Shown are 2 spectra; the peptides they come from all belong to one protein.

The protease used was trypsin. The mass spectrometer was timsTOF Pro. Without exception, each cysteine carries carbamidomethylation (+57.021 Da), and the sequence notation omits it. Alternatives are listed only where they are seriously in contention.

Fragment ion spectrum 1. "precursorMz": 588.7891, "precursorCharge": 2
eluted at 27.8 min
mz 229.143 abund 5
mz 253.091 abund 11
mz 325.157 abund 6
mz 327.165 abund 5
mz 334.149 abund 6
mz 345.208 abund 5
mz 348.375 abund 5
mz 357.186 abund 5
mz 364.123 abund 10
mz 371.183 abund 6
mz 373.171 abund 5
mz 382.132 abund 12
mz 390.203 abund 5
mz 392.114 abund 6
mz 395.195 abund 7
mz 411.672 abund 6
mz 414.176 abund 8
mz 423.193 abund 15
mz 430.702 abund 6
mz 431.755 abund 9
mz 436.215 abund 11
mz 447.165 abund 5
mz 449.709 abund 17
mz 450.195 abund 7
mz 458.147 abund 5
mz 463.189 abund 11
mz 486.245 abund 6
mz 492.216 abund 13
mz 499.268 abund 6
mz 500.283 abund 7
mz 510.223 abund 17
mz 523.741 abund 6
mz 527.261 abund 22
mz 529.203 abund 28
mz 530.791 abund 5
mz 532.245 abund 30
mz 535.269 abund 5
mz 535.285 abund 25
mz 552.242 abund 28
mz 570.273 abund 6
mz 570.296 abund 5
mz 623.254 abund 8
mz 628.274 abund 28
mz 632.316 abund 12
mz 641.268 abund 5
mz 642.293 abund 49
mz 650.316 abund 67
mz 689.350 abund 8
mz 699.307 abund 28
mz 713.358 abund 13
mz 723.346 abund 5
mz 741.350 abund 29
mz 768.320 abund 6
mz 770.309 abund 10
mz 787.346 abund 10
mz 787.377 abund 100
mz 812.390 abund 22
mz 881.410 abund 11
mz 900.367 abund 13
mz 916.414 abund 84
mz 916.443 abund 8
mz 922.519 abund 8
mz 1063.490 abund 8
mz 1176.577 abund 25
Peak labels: 787.377 is y7, 916.414 is y8, 650.316 is y6, 642.293 is b5, 532.245 is y9^2, 741.350 is b6, 529.203 is internal FEHD, 535.285 is y5, 527.261 is b4, 812.390 is b7, 449.709 is y8-H2O^2, 713.358 is a6, 382.132 is internal EHD, 632.316 is y6-H2O, 881.410 is b8-H2O, 436.215 is y4, 253.091 is internal HD, 364.123 is internal EHD-H2O, 414.176 is internal FEH, 1063.490 is y9, 450.195 is y8-NH3^2, 523.741 is y9-NH3^2, 499.268 is a4, 371.183 is b6^2, 390.203 is b3, 723.346 is b6-H2O, 373.171 is internal DVAS
Proposed sequence: IFEHDVASMK (0.99)

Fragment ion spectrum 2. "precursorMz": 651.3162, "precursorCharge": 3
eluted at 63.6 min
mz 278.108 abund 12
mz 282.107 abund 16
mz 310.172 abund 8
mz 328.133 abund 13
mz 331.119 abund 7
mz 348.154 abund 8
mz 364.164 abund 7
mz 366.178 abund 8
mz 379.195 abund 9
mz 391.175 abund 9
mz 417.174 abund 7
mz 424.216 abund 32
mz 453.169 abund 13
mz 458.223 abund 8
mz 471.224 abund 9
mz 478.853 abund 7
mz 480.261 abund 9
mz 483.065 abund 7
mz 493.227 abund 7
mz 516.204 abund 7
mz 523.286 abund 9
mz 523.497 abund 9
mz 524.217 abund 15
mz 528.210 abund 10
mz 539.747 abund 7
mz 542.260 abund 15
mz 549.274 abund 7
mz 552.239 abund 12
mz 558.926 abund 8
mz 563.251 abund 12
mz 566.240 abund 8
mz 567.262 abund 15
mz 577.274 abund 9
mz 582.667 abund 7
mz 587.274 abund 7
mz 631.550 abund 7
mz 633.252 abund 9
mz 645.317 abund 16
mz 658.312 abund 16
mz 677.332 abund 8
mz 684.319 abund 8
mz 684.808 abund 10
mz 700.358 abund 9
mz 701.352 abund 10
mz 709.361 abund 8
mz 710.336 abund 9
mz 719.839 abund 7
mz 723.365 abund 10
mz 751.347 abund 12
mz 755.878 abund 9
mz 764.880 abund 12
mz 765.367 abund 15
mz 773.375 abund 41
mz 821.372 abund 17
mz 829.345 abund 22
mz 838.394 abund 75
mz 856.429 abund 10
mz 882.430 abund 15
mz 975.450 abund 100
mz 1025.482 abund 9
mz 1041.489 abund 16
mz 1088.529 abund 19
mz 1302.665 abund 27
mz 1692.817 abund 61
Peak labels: 975.450 is y8, 838.394 is y7, 1692.817 is y14, 773.375 is y13^2, 424.216 is y3, 1302.665 is y11, 1088.529 is y9, 821.372 is y7-NH3, 645.317 is p-H2O^3, 882.430 is y15^2, 453.169 is internal HDAE, 723.365 is y6, 523.286 is y4, 633.252 is b6-NH3, 310.172 is y2, 458.223 is internal ENTL, 366.178 is internal IHD, 348.154 is internal AFE
Proposed sequence: TSAFENTLIHDAEVNYK (0.99)

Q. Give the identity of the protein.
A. Apolipoprotein B-100-like (LOC109112641, A0A9Q9XJ94, Cyprinus carpio).